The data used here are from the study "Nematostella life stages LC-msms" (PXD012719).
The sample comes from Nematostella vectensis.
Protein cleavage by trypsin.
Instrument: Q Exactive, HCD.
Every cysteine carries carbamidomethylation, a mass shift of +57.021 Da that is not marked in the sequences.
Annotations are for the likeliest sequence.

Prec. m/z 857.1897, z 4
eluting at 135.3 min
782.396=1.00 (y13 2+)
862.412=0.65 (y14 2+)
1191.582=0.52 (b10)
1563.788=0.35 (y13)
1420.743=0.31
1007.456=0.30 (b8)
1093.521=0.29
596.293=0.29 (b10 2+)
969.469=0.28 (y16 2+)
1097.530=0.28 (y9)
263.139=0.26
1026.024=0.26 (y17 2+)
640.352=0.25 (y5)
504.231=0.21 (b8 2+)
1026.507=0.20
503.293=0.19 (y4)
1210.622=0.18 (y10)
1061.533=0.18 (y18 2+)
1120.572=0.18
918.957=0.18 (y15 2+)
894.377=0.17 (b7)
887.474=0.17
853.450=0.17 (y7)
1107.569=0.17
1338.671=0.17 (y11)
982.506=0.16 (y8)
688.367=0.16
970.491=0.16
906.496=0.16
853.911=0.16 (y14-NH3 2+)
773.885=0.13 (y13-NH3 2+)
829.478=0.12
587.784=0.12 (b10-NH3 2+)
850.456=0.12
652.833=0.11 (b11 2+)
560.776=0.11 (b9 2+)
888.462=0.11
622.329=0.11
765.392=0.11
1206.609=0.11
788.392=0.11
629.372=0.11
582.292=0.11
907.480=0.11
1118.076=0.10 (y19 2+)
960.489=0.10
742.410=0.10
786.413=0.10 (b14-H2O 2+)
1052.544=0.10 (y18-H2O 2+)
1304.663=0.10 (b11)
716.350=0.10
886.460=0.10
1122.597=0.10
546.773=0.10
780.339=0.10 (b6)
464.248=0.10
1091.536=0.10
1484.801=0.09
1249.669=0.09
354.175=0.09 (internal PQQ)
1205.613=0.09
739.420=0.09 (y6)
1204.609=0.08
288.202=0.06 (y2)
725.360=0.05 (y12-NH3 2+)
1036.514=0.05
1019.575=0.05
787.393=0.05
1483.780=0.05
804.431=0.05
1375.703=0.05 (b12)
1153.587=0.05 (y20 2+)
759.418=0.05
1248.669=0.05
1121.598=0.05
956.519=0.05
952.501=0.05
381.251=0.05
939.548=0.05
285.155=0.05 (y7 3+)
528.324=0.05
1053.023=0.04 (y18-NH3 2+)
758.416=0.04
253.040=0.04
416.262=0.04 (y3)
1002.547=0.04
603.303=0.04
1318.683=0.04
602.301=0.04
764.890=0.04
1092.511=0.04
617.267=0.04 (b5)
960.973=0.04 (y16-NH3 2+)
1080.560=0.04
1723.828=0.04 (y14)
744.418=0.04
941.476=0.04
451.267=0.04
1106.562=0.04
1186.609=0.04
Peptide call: KNDQMYNLLAIALTLCPQQLDENVHSQLR (99%)
Source protein: Eukaryotic translation initiation factor 3 subunit L (v1g169424, A7SDW5) | Position in protein: 328-356 | Organism: Nematostella vectensis | Stretches of unproven order: K1-M5, P17-Q18, L28-R29